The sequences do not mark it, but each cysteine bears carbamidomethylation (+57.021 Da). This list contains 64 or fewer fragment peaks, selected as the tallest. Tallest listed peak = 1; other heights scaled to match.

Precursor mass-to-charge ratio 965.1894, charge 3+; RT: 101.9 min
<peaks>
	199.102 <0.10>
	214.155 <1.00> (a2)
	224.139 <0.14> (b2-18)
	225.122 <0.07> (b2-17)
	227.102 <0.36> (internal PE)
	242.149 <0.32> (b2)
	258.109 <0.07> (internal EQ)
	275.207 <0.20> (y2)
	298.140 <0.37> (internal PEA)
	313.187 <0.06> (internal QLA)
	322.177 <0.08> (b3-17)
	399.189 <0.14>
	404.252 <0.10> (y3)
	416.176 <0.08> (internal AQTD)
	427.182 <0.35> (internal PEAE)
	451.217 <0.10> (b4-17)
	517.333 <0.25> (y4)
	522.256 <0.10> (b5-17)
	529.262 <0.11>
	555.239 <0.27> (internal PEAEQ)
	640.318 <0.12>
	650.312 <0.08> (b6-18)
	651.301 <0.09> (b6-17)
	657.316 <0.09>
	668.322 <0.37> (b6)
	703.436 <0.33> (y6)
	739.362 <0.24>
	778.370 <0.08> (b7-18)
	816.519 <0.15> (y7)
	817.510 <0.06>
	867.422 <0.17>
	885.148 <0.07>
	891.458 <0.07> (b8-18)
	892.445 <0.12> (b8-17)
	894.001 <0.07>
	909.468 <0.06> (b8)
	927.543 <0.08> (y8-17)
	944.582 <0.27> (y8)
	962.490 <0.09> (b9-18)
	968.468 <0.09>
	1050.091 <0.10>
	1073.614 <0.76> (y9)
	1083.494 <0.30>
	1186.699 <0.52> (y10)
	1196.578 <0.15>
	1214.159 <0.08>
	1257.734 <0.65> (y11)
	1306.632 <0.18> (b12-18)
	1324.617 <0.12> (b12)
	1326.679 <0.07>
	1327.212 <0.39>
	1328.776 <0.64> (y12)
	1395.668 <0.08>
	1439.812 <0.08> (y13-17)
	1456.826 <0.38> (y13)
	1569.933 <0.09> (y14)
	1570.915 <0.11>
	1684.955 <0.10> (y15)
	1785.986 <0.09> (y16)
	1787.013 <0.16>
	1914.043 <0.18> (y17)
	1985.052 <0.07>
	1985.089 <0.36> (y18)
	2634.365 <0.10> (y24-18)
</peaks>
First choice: QLPEAEQLAQTDIQAAIEQLSVLEKK (0.99)
Mods: none; Calculated mass: 2892.5444 Da; Bonds covered: 18 of 25; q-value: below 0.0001; Protein match: PCI domain-containing protein (SMACR_04308, A0A8S9A2G9); Position in protein: 19-44; Species: Sordaria macrospora; Stretches of unproven order: Q1-L2, P3-E6, Q7-L8, S21-V22

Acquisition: Source organism: Sordaria macrospora. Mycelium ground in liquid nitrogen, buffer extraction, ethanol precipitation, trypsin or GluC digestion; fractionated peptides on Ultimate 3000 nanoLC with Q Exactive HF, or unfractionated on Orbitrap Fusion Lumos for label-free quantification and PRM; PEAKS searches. The proteins were cleaved with trypsin.